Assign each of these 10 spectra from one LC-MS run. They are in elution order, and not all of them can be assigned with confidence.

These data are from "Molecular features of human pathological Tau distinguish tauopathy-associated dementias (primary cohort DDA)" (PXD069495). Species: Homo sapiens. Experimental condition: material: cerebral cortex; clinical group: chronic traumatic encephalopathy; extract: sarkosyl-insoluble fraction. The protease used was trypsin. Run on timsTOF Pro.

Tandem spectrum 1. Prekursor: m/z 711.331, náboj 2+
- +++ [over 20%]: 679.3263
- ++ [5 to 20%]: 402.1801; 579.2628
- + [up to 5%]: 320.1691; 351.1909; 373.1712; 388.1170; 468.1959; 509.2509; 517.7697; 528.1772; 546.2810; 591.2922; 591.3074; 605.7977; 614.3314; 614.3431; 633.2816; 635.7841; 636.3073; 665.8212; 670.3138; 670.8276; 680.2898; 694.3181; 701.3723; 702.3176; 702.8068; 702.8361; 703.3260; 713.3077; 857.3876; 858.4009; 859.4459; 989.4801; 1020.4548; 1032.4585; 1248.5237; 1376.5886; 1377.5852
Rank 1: TYHYHC(pam)GVQDK, 90%
Ion assignments: {"y5": 546.28, "y7": 857.39, "y8": 1020.45, "y9++": 579.26, "b3": 402.18, "y3-NH3": 373.17, "parent-H2O++": 702.32, "parent-NH3++": 702.81}

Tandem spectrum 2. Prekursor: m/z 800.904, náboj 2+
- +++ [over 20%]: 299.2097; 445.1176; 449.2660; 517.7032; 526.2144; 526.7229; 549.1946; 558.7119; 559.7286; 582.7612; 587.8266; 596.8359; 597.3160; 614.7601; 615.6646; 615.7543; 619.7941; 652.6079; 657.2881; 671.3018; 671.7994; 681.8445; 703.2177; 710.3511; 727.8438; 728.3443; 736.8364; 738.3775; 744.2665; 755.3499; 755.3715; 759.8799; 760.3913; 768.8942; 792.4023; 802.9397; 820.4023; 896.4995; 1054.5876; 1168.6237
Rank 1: M(ox)DFHSQDTHLILK, 90%
Ion assignments: {"y9": 1054.59, "b10++": 614.76, "b11++": 671.30, "b12++": 727.84, "b6-H2O": 744.27, "parent-CH4SO++": 768.89, "b11++ 13C": 671.80}

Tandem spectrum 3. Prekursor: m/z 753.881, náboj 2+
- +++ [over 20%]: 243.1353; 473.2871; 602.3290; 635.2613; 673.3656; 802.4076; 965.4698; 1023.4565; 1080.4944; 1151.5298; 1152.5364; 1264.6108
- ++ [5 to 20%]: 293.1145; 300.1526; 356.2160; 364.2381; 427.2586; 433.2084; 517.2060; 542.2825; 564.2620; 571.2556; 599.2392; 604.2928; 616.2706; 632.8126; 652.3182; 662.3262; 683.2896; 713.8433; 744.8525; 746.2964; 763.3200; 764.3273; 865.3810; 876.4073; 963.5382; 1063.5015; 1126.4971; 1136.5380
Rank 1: LELADYEAENLAR, 99%
Ion assignments: {"y4": 473.29, "y5": 602.33, "y6": 673.37, "y7": 802.41, "y8": 965.47, "y9": 1080.49, "y10": 1151.53, "y11": 1264.61, "y11++": 632.81, "b2": 243.14, "b3": 356.22, "b4": 427.26, "b5": 542.28, "int(YE)": 293.11, "y10 13C": 1152.54}

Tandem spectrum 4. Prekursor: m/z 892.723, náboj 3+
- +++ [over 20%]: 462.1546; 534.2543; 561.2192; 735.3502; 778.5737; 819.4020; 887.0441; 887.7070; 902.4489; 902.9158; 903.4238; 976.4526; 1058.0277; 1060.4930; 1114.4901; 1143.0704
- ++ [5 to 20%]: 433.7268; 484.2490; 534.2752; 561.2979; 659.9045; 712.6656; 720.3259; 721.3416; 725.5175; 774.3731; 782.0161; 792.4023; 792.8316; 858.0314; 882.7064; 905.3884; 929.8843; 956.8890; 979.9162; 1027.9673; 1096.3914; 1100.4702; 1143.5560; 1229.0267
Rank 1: YGDNC(pam)TFAYHQEEIDVWTEER, 90%
Ion assignments: {"y4": 534.25, "y6": 819.40, "y14++": 902.92, "y15++": 976.45, "parent-NH3+++": 887.04, "y14++ 13C": 903.42}

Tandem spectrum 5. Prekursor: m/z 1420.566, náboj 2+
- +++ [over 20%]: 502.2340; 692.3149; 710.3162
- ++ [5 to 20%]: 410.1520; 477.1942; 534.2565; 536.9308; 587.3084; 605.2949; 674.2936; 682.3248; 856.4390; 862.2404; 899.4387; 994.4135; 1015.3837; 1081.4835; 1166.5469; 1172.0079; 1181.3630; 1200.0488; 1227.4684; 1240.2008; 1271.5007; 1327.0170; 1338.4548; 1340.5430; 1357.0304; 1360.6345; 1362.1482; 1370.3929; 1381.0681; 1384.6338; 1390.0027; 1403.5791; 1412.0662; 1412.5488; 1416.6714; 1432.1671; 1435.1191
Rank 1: TSLC(pam)YAPSWVC(pam)DGANDC(pam)GDYSDER, 60%
Ion assignments: {"y8": 1015.38, "b6": 710.32, "b6-H2O": 692.31, "a6": 682.32, "parent-NH3++": 1412.07}

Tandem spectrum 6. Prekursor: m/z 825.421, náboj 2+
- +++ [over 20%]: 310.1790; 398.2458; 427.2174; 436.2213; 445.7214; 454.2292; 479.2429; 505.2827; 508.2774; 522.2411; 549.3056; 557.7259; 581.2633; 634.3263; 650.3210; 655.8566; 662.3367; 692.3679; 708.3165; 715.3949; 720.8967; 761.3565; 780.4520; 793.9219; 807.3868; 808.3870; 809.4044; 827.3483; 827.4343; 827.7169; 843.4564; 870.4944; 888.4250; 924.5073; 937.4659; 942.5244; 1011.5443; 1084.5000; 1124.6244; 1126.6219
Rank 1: NLFM(ox)WVQPEITQK, 90%
Ion assignments: {"y6": 715.39, "y7": 843.46, "y8": 942.52, "b4": 522.24, "b5": 708.32, "b6": 807.39, "y8-H2O": 924.51}

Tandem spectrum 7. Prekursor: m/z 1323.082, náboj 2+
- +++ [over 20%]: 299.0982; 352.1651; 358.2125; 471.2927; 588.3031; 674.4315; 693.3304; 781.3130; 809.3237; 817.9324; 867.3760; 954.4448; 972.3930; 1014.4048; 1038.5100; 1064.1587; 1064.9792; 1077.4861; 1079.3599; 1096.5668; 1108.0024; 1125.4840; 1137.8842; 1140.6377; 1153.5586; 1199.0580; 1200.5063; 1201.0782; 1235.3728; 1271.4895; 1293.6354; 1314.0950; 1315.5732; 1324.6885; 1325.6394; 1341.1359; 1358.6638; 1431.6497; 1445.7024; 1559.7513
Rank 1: DSYSGDALYDLYADPDGSPATLPGGK, 60%
Ion assignments: {"y4": 358.21, "y5": 471.29, "y12": 1096.57, "y15": 1445.70, "b8": 809.32, "b9": 972.39, "b11": 1200.51, "parent-H2O++": 1314.10}

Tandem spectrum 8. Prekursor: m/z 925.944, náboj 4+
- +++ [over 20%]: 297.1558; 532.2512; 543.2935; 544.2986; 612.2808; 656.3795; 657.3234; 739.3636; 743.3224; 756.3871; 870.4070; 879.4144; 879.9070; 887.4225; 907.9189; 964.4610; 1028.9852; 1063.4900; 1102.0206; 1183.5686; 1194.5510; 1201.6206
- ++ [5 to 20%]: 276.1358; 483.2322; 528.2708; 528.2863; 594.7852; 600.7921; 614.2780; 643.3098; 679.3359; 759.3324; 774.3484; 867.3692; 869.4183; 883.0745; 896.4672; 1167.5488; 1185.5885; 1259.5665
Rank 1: IAGTNAEVMPAQWEFQIGPC(pam)EGISM(ox)GDHLWVAR, 90%
Ion assignments: {"y7": 896.47, "y12++": 679.34, "y15++": 879.41, "y16++": 907.92, "y17++": 964.46, "y17+++": 643.31, "y19++": 1102.02, "y21++": 1259.57, "y31++++": 879.91, "b6": 528.27, "b7": 657.32, "b8": 756.39, "b9": 887.42, "b12": 1183.57, "b8-NH3": 739.36, "b9-H2O": 869.42, "b9-NH3": 870.41, "int(FQ)": 276.14, "int(PAQ)": 297.16, "int(PAQW)": 483.23}

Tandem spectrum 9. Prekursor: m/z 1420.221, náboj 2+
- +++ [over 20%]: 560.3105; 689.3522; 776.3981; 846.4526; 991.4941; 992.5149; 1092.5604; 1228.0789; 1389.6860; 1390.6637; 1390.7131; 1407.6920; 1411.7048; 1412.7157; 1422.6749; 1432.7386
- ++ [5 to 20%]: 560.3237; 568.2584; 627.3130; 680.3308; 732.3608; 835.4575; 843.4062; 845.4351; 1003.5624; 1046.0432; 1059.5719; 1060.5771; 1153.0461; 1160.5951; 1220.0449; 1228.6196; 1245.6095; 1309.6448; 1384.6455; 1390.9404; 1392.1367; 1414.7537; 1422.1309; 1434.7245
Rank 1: SALLYDSLQTESVPFEGLLSEGNTIR, 90%
Ion assignments: {"y5": 560.31, "y6": 689.35, "y7": 776.40, "y10": 1059.57, "y13": 1432.74, "y22++": 1228.08, "b9": 991.49, "b10": 1092.56, "b13": 1407.69, "y13-H2O": 1414.75, "b7-H2O": 732.36, "b8-H2O": 845.44, "b13-H2O": 1389.69, "b13-NH3": 1390.66, "parent-NH3++": 1411.70, "y10 13C": 1060.58}

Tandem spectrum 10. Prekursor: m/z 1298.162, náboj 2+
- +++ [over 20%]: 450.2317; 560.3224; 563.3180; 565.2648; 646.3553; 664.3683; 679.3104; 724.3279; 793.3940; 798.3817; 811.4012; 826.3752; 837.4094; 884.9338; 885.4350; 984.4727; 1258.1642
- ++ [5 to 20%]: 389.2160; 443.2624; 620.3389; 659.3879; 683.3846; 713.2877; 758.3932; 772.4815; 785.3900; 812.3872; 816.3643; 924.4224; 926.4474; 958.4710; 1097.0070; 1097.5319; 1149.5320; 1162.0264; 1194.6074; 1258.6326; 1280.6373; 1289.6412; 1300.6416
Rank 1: QPIQITM(ox)PFTDIGTFETVWQVK, 60%
Ion assignments: {"y4": 560.32, "y5": 659.39, "y10": 1194.61, "b4-NH3": 450.23, "b5-NH3": 563.32, "b6-NH3": 664.37, "b7-NH3": 811.40, "parent-NH3++": 1289.64}